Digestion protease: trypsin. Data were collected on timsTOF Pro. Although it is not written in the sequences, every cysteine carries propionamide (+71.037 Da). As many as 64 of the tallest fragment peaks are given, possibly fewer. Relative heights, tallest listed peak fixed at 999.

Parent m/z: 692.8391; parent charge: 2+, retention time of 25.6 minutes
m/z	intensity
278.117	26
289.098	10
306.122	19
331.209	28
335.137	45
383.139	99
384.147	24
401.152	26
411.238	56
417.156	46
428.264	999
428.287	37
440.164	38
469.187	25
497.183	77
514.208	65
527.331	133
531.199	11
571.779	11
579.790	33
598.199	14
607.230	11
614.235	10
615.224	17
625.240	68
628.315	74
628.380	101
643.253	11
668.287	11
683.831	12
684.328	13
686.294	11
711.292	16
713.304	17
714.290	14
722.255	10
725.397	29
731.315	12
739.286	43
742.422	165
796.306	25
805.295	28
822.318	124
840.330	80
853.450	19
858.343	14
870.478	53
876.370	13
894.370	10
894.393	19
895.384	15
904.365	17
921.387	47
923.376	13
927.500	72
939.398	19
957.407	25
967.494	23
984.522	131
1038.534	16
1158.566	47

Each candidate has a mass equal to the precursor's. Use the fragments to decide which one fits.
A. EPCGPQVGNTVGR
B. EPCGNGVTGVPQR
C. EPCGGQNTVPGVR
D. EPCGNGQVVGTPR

(C)
Matched b and y ions stand at 7 for A, 6 for B, 15 for C and 7 for D.

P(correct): 0.99
What each peak is:
- 289.098: CGG internal
- 331.209: y3
- 383.139: b3-H2O
- 401.152: b3
- 411.238: y4-NH3
- 417.156: CGGQ internal
- 428.264: y4
- 440.164: b4-H2O
- 497.183: b5-H2O
- 514.208: PCGGQ internal
- 527.331: y5
- 579.790: y11²⁺
- 625.240: b6-H2O
- 628.315: y12²⁺
- 628.380: y6
- 643.253: b6
- 683.831: precursor-H2O²⁺
- 684.328: precursor-NH3²⁺
- 725.397: y7-NH3
- 739.286: b7-H2O
- 742.422: y7
- 840.330: b8-H2O
- 853.450: y8-NH3
- 858.343: b8
- 870.478: y8
- 927.500: y9
- 939.398: b9-H2O
- 957.407: b9
- 967.494: y10-NH3
- 984.522: y10
- 1158.566: y11